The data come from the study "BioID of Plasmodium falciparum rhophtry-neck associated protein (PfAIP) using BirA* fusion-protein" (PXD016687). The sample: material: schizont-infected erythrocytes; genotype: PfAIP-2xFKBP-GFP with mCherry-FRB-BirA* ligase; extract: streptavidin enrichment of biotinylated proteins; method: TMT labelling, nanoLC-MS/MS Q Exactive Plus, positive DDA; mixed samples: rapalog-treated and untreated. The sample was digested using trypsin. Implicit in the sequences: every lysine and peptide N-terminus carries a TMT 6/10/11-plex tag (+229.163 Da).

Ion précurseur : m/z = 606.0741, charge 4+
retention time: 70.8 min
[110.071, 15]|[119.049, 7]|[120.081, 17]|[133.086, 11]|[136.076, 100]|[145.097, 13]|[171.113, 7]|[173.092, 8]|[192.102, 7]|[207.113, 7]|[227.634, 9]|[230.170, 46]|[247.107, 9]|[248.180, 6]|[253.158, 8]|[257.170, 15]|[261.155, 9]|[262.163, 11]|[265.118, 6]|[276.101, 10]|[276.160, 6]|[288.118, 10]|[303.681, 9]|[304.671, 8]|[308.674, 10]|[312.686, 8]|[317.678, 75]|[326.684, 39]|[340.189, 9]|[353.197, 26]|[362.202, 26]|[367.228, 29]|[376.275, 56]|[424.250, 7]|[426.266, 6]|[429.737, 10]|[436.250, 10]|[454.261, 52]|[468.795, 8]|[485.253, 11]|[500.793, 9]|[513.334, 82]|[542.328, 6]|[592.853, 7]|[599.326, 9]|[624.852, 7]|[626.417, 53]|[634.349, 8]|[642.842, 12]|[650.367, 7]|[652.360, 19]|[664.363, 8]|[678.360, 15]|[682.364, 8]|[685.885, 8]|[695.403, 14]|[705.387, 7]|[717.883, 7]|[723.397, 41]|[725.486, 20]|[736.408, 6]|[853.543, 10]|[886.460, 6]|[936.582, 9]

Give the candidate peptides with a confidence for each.
HSPTAYTADTFM[Oxidation]QVIHK
Probability correct: 0.99

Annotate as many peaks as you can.
376.275: y1
513.334: y2
257.170: y2 2+
626.417: y3
725.486: y4
853.543: y5
500.793: y6 2+
624.852: y8 2+
682.364: y9 2+
717.883: y10 2+
367.228: b1
454.261: b2
227.634: b2 2+
276.160: b3 2+
652.360: b4
326.684: b4 2+
723.397: b5
362.202: b5 2+
886.460: b6
936.582: y6-CH4SO
468.795: y6-CH4SO 2+
592.853: y8-CH4SO 2+
650.367: y9-CH4SO 2+
685.885: y10-CH4SO 2+
436.250: b2-H2O
634.349: b4-H2O
317.678: b4-H2O 2+
705.387: b5-H2O
353.197: b5-H2O 2+
485.253: b7-H2O 2+
426.266: a2
695.403: a5
145.097: internal TA-CO
173.092: internal TA
247.107: internal YT-H2O
265.118: internal YT
276.101: internal M[Oxidation]Q
288.118: internal TAD
110.071: H immonium
120.081: F immonium
136.076: Y immonium
230.170: tag ion

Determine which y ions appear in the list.
y1, y2, y3, y4, y5, y6, y8, y9 and y10.

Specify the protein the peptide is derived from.
Clathrin heavy chain (PF3D7_1219100, Q8I5L6), residues 1702 to 1718.

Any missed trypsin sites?
The peptide contains none.

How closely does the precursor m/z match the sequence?
The mass error is +4.5 ppm, as the calculated m/z is 606.0714.